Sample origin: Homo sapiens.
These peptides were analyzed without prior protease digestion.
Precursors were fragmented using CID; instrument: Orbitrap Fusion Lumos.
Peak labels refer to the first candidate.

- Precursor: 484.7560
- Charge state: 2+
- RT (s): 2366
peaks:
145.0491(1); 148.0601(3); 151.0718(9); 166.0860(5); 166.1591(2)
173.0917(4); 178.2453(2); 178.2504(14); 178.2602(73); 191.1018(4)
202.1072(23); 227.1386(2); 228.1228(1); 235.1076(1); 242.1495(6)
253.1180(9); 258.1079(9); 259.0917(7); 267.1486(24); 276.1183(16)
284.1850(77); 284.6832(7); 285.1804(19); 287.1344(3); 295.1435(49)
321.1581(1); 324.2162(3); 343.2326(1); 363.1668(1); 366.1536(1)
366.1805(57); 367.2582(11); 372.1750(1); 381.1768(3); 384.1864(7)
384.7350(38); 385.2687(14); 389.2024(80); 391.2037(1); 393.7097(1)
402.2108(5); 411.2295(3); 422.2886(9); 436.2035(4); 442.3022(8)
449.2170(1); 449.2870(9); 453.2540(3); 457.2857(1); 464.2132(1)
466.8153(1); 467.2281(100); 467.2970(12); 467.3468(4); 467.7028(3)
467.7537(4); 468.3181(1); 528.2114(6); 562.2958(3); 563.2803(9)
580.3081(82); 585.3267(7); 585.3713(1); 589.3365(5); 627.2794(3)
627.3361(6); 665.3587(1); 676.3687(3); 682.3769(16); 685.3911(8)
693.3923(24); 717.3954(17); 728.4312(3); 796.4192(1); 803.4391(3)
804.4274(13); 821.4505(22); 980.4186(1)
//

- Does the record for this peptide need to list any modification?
  No.

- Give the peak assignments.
  y1 = 148.0601, b2 = 173.0917, y2-H2O = 258.1079, y2-NH3 = 259.0917, y2 = 276.1183, b3 = 287.1344, b4-H2O = 366.1805, y3-NH3 = 372.1750, b4 = 384.1864, y3 = 389.2024, b5-NH3 = 464.2132, b6-H2O = 562.2958, b6-NH3 = 563.2803, b6 = 580.3081, y5 = 585.3267, b7-NH3 = 676.3687, y6 = 682.3769, b7 = 693.3923, y7 = 796.4192, b8-H2O = 803.4391, b8-NH3 = 804.4274, b8 = 821.4505

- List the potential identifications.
  ATNPPVIQE
Estimated probability: 99%
Competing matches: n/a